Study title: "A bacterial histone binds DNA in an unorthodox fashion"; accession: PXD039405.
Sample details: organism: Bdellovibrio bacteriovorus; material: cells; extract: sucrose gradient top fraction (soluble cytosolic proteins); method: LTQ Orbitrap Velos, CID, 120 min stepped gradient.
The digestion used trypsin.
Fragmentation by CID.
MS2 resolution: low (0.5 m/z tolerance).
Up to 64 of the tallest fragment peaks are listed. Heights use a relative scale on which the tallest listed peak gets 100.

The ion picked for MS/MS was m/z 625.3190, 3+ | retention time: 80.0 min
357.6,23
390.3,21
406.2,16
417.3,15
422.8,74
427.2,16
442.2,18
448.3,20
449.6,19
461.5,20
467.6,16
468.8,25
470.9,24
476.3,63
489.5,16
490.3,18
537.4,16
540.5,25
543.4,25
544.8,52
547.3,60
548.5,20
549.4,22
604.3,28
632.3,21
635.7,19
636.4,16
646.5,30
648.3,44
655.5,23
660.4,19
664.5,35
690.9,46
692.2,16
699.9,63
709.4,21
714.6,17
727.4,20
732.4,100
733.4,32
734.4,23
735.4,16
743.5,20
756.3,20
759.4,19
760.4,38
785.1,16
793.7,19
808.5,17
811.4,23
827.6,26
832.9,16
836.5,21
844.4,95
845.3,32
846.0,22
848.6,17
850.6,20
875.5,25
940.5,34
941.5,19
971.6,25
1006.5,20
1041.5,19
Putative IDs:
1. SPSIAHFAETTQGASTIR - 99%
Mods: none | Molecular formula: C80H128N24O28 | Theoretical neutral mass: 1872.9330 Da | Precursor error: +1.2 ppm | Explained intensity: 36% | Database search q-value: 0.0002 | Precursor neutral mass: 1872.935 Da
Fragment matches:
ion	m/z
y4	476.3
y5	547.3
y6	604.3
y7	732.4
b8	811.4
b8++	406.2
b9	940.5
b9++	470.9
b10	1041.5
b12++	635.7
b13++	664.5
b14++	699.9
b15++	743.5
b17++	850.6
b14-H2O++	690.9
y5 isotope	548.5
y7 isotope	733.4
b9 isotope	941.5